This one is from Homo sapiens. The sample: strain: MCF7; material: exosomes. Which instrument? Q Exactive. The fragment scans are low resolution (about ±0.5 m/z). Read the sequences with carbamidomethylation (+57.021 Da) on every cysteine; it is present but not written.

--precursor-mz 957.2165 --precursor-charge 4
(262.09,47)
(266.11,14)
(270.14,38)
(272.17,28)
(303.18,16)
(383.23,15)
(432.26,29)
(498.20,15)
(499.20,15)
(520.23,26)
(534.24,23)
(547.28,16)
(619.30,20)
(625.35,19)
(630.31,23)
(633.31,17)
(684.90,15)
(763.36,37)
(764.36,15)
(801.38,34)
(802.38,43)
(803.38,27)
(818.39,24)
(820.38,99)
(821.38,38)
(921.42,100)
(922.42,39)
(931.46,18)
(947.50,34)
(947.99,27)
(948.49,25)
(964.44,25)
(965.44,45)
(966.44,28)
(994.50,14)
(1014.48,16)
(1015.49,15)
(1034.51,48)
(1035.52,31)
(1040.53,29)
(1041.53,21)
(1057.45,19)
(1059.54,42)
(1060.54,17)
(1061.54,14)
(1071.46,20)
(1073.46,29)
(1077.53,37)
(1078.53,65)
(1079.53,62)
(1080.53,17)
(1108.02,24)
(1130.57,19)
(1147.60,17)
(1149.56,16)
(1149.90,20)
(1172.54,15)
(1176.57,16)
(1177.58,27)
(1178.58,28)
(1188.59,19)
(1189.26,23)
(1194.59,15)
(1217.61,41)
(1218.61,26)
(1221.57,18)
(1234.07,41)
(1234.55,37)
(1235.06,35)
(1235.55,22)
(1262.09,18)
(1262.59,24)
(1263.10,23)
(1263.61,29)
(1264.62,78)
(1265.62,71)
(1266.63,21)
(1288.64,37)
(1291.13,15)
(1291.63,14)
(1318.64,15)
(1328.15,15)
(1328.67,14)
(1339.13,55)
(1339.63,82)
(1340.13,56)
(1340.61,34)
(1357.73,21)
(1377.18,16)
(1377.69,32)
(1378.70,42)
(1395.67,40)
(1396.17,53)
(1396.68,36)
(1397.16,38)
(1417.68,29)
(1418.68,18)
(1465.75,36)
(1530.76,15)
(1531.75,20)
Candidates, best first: {"ET[+79.9663]LLAGRLVVGLGIGIASMT[+79.9663]VPVY[+79.9663]IAEVS[+79.9663]PPNLR": "weak, 45%", "ET[+79.9663]LLAGRLVVGLGIGIAS[+79.9663]MT[+79.9663]VPVYIAEVS[+79.9663]PPNLR": "very weak, 30%", "ET[+79.9663]LLAGRLVVGLGIGIAS[+79.9663]MTVPVY[+79.9663]IAEVS[+79.9663]PPNLR": "very weak, 20%"}
Too few site-determining ions to place the modification firmly.
Protein's organism: Homo sapiens
Measured neutral mass: 3824.837 Da
Annotated peaks for the leading candidate:
270.14,y2-H2O
499.20,y4
763.36,y6
947.99,y15 2+
964.44,y9-H3PO4 or y16-H3PO4 2+
1077.53,y10-H3PO4
1177.58,y20 2+
1234.07,y21 2+
1262.59,y22 2+